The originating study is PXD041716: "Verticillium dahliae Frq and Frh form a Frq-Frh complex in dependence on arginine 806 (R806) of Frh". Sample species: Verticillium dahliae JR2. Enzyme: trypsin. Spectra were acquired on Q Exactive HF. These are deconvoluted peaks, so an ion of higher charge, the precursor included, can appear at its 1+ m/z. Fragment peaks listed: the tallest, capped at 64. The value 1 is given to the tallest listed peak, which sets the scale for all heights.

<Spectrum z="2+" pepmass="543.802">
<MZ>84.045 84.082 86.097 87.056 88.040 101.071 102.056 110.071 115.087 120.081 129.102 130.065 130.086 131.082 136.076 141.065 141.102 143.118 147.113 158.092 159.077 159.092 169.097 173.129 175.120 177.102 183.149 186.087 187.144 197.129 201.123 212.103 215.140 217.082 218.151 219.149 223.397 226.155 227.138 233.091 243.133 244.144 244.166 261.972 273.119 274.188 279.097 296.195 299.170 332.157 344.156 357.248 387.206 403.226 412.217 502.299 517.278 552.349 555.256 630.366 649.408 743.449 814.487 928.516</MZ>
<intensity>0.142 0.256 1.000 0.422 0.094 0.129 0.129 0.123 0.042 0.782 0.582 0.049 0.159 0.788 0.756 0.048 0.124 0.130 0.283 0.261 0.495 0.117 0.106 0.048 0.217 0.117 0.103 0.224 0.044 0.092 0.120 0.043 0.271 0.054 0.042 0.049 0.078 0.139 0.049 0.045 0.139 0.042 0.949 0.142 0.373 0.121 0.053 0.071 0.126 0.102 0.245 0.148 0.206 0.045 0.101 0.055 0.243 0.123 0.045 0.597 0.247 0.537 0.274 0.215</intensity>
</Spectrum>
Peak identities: y1 +K = 147.113, y2 +P = 244.166, y3 +L = 357.248, y4 +C(+57.02) = 517.278, y5 +L = 630.366, y6 +L = 743.449, y7 +A = 814.487, y8 +N = 928.516, b2 +SA = 159.077, b3 +N = 273.119, b4 +A = 344.156, y1-H2O = 129.102, y1-NH3 = 130.086, y2-H2O = 226.155, y2-NH3 = 227.138, b2-H2O = 141.065, a2 = 131.082, int AN-CO = 158.092, int AN = 186.087, int NAL = 299.170, int LLC(+57.02) = 387.206, Imm-K-NH3 = 84.082, Imm-L/I = 86.097, Imm-N = 87.056
Peptide matches:
- SANALLC(+57.02)LPK (confidence 0.99)
Elemental formula: C47H83N13O14S
Monoisotopic mass: 1085.5903 Da
Taxon: Verticillium dahliae
Neutral mass: 1085.589 Da